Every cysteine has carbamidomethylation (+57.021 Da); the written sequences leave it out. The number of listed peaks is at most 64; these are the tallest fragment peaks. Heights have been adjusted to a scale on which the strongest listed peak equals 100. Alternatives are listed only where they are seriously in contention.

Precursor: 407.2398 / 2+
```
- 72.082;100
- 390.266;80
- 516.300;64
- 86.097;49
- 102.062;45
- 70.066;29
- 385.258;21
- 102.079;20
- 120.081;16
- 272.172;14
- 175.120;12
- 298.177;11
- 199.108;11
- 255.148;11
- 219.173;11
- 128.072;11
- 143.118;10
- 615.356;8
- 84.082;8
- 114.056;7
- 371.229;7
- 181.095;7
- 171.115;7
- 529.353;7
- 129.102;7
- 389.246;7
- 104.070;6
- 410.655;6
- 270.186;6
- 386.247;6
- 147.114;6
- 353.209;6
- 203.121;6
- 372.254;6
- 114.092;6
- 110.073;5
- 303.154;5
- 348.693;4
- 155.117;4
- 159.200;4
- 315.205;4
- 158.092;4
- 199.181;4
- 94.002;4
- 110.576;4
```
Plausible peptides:
- [Formyl]-VAVMLPR, probability 0.90
Modifications: formylation on the N-terminus
Calculated monoisotopic mass: 812.4578 Da
Matched intensity: 54%
Bonds covered: 6 of 6
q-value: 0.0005
Protein match: Acyl-coenzyme A synthetase ACSM2B, mitochondrial (ACSM2B, Q68CK6)
Location: 109-115
Protein's organism: Homo sapiens
Neutral mass: 812.465 Da
Order taken from the database: none
Fragment assignments:
72.082	imm. V
516.300	y4
86.097	imm. L/I
70.066	imm. P
385.258	y3
272.172	y2
175.120	y1
298.177	b3
199.108	b2
255.148	y2-NH3
128.072	b1
615.356	y5
181.095	b2-H2O
171.115	a2
270.186	a3
158.092	y1-NH3

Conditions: The sample is from Homo sapiens. Conditions of this sample: material: kidney biopsy, formalin-fixed paraffin-embedded; clinical group: focal segmental glomerulosclerosis (children). The peptides result from digestion with trypsin. Fragmentation: HCD; instrument: Q Exactive HF.